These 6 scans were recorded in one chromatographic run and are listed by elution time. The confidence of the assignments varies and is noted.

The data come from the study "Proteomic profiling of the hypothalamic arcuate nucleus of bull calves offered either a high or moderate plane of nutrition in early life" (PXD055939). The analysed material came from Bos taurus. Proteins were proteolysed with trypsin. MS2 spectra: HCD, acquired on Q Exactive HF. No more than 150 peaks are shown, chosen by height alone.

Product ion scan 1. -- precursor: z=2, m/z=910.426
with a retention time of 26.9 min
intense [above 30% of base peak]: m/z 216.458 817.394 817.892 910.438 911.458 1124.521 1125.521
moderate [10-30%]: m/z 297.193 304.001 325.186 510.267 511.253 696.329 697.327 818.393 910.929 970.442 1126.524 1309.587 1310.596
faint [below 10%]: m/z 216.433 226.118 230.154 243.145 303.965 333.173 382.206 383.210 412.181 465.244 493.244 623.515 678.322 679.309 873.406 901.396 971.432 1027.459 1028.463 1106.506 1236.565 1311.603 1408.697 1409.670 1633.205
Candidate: GEPGAVGQPGPP[Oxidation]GPSGEEGK - long shot, 35%; alternatively something unlisted - likely, 65%
Annotation: 1124.521: y12, 817.394: y18++, 817.892: y18++ 13C, 1125.521: y12 13C, 696.329: b8, 970.442: y10, 818.393: y18++ 13C2, 510.267: int. PGAVGQ, 1309.587: y14, 325.186: int. PGAV, 1310.596: y14 13C, 511.253: b6, 697.327: b8 13C, 1126.524: y12 13C2, 412.181: b5, 226.118: int. QP, 1311.603: y14 13C2, 493.244: b6-H2O, 678.322: b8-H2O, 679.309: b8-NH3, 873.406: y9, 1027.459: y11, 1408.697: y15, 1106.506: y12-H2O, 382.206: int. VGQP, 333.173: y3

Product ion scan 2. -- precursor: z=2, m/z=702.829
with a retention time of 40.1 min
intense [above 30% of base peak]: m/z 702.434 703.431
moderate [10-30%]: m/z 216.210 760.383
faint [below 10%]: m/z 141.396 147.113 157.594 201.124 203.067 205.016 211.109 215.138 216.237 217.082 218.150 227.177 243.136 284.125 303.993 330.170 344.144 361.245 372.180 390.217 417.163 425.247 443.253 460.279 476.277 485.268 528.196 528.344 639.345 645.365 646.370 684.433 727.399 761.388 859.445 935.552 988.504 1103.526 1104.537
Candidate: DSVDEVDGSISGPK - near certain, 99%
Formula: C57H93N15O26
Matched intensity: 25%
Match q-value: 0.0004
Annotation: 760.383: y8, 1103.526: y11, 859.445: y9, 1104.537: y11 13C, 284.125: b3-H2O, 645.365: y7, 372.180: y8-NH3++, 761.388: y8 13C, 147.113: y1, 988.504: y10, 203.067: b2, 201.124: int. SI, 528.196: b5-H2O, 646.370: y7 13C, 417.163: b4, 344.144: int. VDE

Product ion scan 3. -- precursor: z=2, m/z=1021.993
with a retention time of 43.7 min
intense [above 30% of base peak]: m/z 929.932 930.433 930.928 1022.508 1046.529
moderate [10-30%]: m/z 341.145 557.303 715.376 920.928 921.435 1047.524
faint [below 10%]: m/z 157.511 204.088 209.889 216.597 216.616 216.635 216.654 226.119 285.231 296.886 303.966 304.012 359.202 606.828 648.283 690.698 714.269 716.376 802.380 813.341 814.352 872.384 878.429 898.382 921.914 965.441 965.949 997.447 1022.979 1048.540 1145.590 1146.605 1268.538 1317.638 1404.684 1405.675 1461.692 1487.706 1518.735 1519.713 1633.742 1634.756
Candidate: LAPQN[Deamidated]GGSGDVPAYGTPTPSR - very likely, 95%
Formula: C87H135N25O32
Matched intensity: 64%
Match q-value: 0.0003
Annotation: 929.932: y19++, 930.433: y19++ 13C, 1046.529: y10, 930.928: y19++ 13C2, 1047.524: y10 13C, 341.145: int. PQN[Deamidated], 921.435: y19-H2O++ 13C, 920.928: y19-H2O++, 557.303: y5, 715.376: y7, 226.119: int. PQ, 1145.590: y11, 359.202: y3, 1633.742: y17, 1634.756: y17 13C, 1518.735: y16, 965.441: y20++, 1317.638: y13, 878.429: y8, 1461.692: y15, 997.447: b11, 1405.675: y14 13C, 1404.684: y14, 716.376: y7 13C, 898.382: b10, 965.949: y20++ 13C, 872.384: y18-H2O++

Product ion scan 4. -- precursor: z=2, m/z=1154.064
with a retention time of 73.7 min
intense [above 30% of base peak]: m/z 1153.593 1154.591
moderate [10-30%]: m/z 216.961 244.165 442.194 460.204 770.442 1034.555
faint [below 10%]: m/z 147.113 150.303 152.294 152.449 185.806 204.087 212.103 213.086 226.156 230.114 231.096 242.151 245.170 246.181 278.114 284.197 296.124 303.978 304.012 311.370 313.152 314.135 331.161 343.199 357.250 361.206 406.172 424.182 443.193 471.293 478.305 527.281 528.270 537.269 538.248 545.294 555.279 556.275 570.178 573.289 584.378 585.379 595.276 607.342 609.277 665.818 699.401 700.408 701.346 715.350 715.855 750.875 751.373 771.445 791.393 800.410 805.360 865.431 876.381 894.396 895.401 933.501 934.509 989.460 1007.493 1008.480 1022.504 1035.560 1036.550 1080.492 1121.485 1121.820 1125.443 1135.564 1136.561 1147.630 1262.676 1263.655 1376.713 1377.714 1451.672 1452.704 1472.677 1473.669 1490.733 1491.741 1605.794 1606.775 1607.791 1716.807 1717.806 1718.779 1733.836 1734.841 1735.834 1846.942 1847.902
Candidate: ETTQIQDNNDITYADLNLPK picked at isotope +1 - near certain, 99%
Formula: C98H156N26O38
Matched intensity: 43%
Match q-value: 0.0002
Annotation: 244.165: y2, 1034.555: y9, 442.194: b4-H2O, 770.442: y7, 460.204: b4, 230.114: int. TQ, 1734.841: y15 13C, 1605.794: y14, 1716.807: y15-NH3, 1733.836: y15, 933.501: y8, 699.401: y6, 584.378: y5, 1035.560: y9 13C, 1717.806: y15-NH3 13C, 555.279: b5-H2O, 573.289: b5, 1490.733: y13, 471.293: y4, 1491.741: y13 13C, 357.250: y3, 331.161: int. TTQ, 1376.713: y12, 771.445: y7 13C, 1846.942: y16, 1147.630: y10, 934.509: y8 13C, 1262.676: y11, 314.135: b3-H2O, 1735.834: y15 13C2, 147.113: y1, 443.193: b4-H2O 13C, 701.346: b6, 212.103: int. TQ-H2O, 343.199: int. TQI, 226.156: y2-H2O, 545.294: a5, 1377.714: y12 13C, 585.379: y5 13C, 313.152: int. TTQ-H2O, 700.408: y6 13C, 242.151: int. QI, 245.170: y2 13C, 213.086: b2-H2O, 231.096: b2

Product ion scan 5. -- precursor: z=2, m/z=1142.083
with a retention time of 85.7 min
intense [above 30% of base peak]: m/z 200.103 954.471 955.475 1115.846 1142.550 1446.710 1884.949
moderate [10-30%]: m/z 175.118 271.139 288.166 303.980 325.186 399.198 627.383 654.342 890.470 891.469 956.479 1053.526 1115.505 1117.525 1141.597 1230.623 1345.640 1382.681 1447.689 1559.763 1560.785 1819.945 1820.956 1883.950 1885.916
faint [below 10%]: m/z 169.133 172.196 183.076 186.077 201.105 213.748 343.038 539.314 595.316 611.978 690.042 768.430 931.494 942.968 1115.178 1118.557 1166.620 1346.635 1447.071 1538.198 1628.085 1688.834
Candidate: AQAQPVQLTDLYP[Oxidation]GMTYTLR picked at isotope +1 - toss-up, 55%; alternatively AQAQPVQLTDLYPGM[Oxidation]TYTLR picked at isotope +1 - long shot, 25%; alternatively AQAQPVQ[Deamidated]LTDLYPGM[Oxidation]TYTLR - long shot, 20%
Annotation under the best match: 954.471: y8, 200.103: b2, 1884.949: y16 13C, 955.475: y8 13C, 271.139: b3, 1883.950: y16, 1117.525: y9, 399.198: b4, 325.186: int. QPV, 1345.640: y11, 1559.763: y13, 175.118: y1, 654.342: int. PVQLTD, 956.479: y8 13C2, 1230.623: y10, 1346.635: y11 13C, 595.316: b6, 183.076: b2-NH3, 539.314: int. PVQLT, 201.105: b2 13C

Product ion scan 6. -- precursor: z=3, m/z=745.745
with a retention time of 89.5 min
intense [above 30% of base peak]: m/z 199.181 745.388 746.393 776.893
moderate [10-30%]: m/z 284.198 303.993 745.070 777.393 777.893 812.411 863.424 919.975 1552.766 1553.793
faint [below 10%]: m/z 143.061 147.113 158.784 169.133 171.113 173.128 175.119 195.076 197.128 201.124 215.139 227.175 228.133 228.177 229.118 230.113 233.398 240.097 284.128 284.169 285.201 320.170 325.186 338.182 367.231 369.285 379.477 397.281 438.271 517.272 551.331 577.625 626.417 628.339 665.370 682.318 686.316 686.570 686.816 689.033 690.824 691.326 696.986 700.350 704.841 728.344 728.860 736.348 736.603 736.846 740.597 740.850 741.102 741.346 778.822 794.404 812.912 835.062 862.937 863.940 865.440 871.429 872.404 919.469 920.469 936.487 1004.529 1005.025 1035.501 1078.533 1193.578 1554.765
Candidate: LIGLLTAPVYEQAAEGGPGLHK picked at isotope +1 - near certain, 99%
Formula: C102H164N26O30
Matched intensity: 45%
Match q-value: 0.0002
Annotation: 776.893: y15++, 199.181: a2, 777.393: y15++ 13C, 284.198: b3, 919.975: y18++ 13C, 777.893: y15++ 13C2, 1552.766: y15, 812.411: y16++, 227.175: b2, 1005.025: y20++ 13C, 369.285: a4, 865.440: y9, 919.469: y18++, 862.937: y17++, 920.469: y18++ 13C2, 1004.529: y20++, 665.370: y7, 397.281: b4, 147.113: y1, 325.186: int. GPGL, 936.487: y10, 794.404: y8, 171.113: int. IG, 284.169: y2, 812.912: y16++ 13C, 197.128: int. PV, 228.177: b2 13C, 1193.578: y12, 169.133: int. PV-CO, 551.331: y5, 215.139: int. LT, 285.201: b3 13C